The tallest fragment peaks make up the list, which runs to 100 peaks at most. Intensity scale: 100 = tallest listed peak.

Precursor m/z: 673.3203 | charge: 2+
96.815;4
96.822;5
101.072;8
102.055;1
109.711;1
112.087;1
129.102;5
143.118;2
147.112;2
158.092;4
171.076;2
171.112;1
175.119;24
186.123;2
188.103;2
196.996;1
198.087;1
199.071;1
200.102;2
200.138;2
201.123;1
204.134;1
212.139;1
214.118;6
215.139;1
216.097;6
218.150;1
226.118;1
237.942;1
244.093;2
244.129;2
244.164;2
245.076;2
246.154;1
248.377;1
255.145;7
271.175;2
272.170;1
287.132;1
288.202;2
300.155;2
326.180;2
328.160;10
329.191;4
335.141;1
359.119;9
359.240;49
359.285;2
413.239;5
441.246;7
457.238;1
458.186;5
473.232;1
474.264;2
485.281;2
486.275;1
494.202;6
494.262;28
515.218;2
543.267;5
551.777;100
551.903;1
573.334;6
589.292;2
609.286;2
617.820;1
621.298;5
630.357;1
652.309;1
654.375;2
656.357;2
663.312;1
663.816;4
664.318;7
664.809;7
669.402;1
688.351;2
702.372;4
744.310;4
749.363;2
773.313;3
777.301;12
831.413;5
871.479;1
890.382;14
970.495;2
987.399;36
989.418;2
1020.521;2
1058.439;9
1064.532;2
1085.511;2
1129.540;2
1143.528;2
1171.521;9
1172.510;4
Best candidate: [Carbamidomethyl]-ADDREEVDALR
ID confidence: moderate, 80%
Other contenders: n/a
Ions assigned: 175.119 (y1), 288.202 (y2), 359.240 (y3), 474.264 (y4), 573.334 (y5), 702.372 (y6), 831.413 (y7), 494.262 (y8(2+)), 551.777 (y9(2+)), 609.286 (y10(2+)), 244.093 (b2), 359.119 (b3), 515.218 (b4), 773.313 (b6), 987.399 (b8), 494.202 (b8(2+)), 1058.439 (b9), 1171.521 (b10), 158.092 (y1-NH3), 271.175 (y2-NH3), 457.238 (y4-NH3), 970.495 (y8-NH3), 1085.511 (y9-NH3), 543.267 (y9-NH3(2+)), 101.072 (a1), 216.097 (a2), 1143.528 (a10), 664.318 (parent-H2O(2+)), 664.809 (parent-NH3(2+)), 300.155 (internal DAL), 102.055 (E immonium), 112.087 (R-NH3 immonium)

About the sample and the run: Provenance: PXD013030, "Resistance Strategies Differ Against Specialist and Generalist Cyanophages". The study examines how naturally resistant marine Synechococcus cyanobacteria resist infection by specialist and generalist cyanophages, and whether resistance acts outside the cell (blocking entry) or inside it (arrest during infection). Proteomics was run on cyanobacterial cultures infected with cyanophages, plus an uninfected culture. Sample details: organism: Synechococcus; treatment: cyanophage infection. Protein digestion was performed with trypsin. Fragmentation by HCD; spectra measured on Q Exactive.